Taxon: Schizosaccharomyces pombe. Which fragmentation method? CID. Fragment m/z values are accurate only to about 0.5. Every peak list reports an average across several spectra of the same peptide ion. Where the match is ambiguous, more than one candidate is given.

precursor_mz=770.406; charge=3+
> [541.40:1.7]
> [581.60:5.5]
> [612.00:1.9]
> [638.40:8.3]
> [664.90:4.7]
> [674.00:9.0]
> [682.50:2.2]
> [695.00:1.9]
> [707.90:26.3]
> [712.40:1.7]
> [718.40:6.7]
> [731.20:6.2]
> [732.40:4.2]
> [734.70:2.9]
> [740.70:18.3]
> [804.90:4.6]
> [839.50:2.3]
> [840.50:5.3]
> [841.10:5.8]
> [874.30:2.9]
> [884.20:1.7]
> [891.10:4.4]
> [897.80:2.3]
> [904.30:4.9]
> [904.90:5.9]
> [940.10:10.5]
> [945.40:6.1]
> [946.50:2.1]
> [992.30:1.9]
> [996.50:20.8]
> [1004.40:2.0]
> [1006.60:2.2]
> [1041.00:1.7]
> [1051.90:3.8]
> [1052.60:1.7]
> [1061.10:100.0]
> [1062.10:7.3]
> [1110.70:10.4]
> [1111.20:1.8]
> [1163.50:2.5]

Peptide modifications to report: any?
Modifications to report: none.

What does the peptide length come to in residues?
A total of 22 residues.

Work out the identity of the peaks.
638.40 = b12++ | 674.00 = b13++ +A | 804.90 = b15++ +DF | 840.50 = b16++ +A | 940.10 = b18++ +QA | 996.50 = b19++ +L | 1061.10 = b20++ +E | 1110.70 = b21++ +V | 945.40 = y9-H2O

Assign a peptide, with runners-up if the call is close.
VAVGIEHIDDIIADFAQALEVA
P(correct): 99%

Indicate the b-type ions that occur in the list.
b12, b13, b15, b16, b18, b19, b20 and b21.

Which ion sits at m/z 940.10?
Ion: b18++. m/z: 940.10. Corresponds to the first 18 residues (VAVGIEHIDDIIADFAQA), charge 2+.